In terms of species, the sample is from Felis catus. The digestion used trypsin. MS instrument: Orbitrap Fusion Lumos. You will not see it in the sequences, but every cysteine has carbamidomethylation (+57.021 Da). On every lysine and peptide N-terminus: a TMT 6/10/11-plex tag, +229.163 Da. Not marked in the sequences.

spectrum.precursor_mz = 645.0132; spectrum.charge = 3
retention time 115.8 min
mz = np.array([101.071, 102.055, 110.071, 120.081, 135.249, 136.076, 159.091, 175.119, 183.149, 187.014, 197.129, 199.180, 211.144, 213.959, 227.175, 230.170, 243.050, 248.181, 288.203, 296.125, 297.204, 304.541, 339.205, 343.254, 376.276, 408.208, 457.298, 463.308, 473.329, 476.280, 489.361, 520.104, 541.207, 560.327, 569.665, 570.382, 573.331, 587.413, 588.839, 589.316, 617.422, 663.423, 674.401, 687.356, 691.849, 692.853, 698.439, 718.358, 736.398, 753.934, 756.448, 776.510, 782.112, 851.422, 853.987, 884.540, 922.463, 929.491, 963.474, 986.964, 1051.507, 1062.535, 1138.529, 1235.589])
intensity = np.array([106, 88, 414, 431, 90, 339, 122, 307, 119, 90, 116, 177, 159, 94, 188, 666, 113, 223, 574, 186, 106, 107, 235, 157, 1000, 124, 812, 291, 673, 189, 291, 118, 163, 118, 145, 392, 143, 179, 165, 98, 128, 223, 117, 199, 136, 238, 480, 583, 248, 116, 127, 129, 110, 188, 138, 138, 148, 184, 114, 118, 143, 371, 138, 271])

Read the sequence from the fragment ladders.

Precursor neutral mass is 1932.018 Da (m/z 645.0132, charge state 3+).

y-ion ladder, read starting at the C-terminus, from H2O plus a proton (19.018):
y1 175.119: +156.101 = R
y2 288.203: +113.084 = L/I
y 573.331: +285.128 = possibly E + R, or V + W (order not shown)
y 736.398: +163.067 = Y
y 851.422: +115.024 = D
y 922.463: +71.041 = A
y 1051.507: +129.044 = E
y 1138.529: +87.022 = S
y 1235.589: +97.060 = P
From the last y ion to the whole peptide (MH+): 697.44 = a stretch of undetermined residues

b series | from N-terminus | start H+ (1.007):
b1 343.254: +342.247 = L/I with the terminal +229.16
b2 457.298: +114.044 = N
b3 570.382: +113.084 = L/I
b4 698.439: +128.057 = Q

Together the steps give LNLQPSEADY<285.128>LR, with each open stretch written as its mass. Each L may be isoleucine.

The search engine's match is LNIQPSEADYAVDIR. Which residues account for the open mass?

The gap of 285.128 is AVD, calculated 285.132.
Its calculated mass is 1932.016 Da, and the precursor gives 1932.018.

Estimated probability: 99%
Peak identities: 101.07 (imm. Q), 102.06 (imm. E), 136.08 (imm. Y), 175.12 (y1), 230.17 (intact tag), 288.20 (y2), 339.21 (int. IQP), 343.25 (b1), 457.30 (b2), 570.38 (b3), 573.33 (y5), 698.44 (b4), 736.40 (y6), 851.42 (y7), 922.46 (y8), 1051.51 (y9), 1138.53 (y10), 1235.59 (y11)